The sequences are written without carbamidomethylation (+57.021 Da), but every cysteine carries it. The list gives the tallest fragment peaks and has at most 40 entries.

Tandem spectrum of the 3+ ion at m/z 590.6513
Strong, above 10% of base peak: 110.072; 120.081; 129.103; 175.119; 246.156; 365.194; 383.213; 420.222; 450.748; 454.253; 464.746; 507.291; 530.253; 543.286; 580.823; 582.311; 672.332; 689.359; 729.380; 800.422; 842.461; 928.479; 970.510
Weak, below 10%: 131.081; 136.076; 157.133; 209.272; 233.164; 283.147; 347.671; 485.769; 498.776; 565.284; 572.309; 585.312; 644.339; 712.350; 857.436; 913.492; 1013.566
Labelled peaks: {"y1": 175.119, "y2": 246.156, "y3": 383.213, "y4": 454.253, "y5": 582.311, "y6": 729.380, "y6^2": 365.194, "y7": 842.461, "y8": 913.492, "y9": 970.510, "y9^2": 485.769, "b5": 543.286, "b6": 672.332, "b7": 800.422, "b8": 857.436, "b9": 928.479, "b9^2": 464.746, "y5-17": 565.284, "y5-17^2": 283.147, "y6-17": 712.350, "b8-18^2": 420.222, "a2": 131.081, "a6": 644.339, "imm(H)": 110.072, "imm(F)": 120.081}
ID: ASLRDEKGALFQAHAR (confidence 99%)
Modifications: none
Monoisotopic mass: 1768.9333 Da
Explained intensity: 71%
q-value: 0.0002
Measured neutral mass: 1768.932 Da

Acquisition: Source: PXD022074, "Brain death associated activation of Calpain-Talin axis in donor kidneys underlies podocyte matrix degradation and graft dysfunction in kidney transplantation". The material is from Homo sapiens. Recorded for this sample: run type: fraction series; material: kidney cortex biopsy, pooled; fraction: gel slice 14. Proteolysis was carried out with trypsin. The experiment used Q Exactive HF as its mass spectrometer.